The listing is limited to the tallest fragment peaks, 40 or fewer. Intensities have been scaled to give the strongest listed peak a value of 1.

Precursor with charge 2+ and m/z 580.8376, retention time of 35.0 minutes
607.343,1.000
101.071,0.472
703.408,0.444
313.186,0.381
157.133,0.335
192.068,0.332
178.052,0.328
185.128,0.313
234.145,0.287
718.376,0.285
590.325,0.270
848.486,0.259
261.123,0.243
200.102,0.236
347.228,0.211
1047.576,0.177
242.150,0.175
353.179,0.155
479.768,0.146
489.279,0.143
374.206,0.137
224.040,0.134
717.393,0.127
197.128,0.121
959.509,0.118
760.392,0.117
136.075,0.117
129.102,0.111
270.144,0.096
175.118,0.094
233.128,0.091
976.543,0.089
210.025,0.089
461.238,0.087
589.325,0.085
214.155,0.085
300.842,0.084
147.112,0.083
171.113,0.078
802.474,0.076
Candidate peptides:
  LAQLQPYLSK (99%)
Mods: none
Molecular formula: C54H89N13O15
Mass error: +0.5 ppm
Intensity explained: 68%
Bond coverage: 7 of 9
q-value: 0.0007
Precursor neutral mass: 1159.661 Da
Order not shown by the fragments: L4-Q5, P6-Y7
Peak assignments: 607.343: y5 | 101.071: imm Q | 313.186: b3 | 157.133: a2 | 185.128: b2 | 234.145: y2 | 718.376: y6-NH3 | 848.486: y7 | 261.123: internal PY | 200.102: internal AQ | 347.228: y3 | 1047.576: y9 | 242.150: internal QL | 479.768: y8-H2O++ | 374.206: internal PYL | 717.393: y6-H2O | 959.509: y8-NH3 | 136.075: imm Y | 129.102: y1-H2O | 233.128: internal PY-CO | 976.543: y8 | 461.238: internal PYLS | 214.155: internal QL-CO | 147.112: y1

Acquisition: Digestion of the proteins employed trypsin. Spectrometer: Q Exactive HF.